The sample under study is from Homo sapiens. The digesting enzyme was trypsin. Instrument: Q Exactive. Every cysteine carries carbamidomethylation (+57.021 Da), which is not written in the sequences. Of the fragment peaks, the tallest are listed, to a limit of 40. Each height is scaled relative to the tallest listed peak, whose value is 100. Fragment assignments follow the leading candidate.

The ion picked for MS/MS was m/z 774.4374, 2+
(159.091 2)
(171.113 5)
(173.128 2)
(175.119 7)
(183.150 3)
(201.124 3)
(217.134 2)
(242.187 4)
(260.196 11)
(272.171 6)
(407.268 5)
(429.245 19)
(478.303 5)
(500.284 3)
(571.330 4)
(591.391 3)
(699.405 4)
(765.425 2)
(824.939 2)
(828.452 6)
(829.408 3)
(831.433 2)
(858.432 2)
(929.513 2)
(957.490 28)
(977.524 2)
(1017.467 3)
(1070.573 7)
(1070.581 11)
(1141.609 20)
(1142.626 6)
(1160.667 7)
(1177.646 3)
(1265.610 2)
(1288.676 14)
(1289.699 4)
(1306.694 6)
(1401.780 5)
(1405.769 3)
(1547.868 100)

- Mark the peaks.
  y2+ +LK (260.196), y3+ +F (407.268), y4+ +A (478.303), y5+ +I (591.391), y8+ +QEE (977.524), y10+ +SL (1177.646), y11+ +E (1306.694), y12+ +V (1405.769), b2+ +K(me)V (242.187), b6+ (699.405), b7+ +E (828.452), b8+ +E (957.490), b9+ +I (1070.573), b10+ +A (1141.609), b11+ +F (1288.676), b12+ +L (1401.780), prec-H2O++ (765.425), prec+ (1547.868)

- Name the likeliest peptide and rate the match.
  K(me)VESLQEEIAFLK - 90%

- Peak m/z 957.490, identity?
  It is b8+ at m/z 957.490: the first 8 residues (KVESLQEE), charge 1+.

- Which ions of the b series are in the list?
  b2, b6, b7, b8, b9, b10, b11 and b12.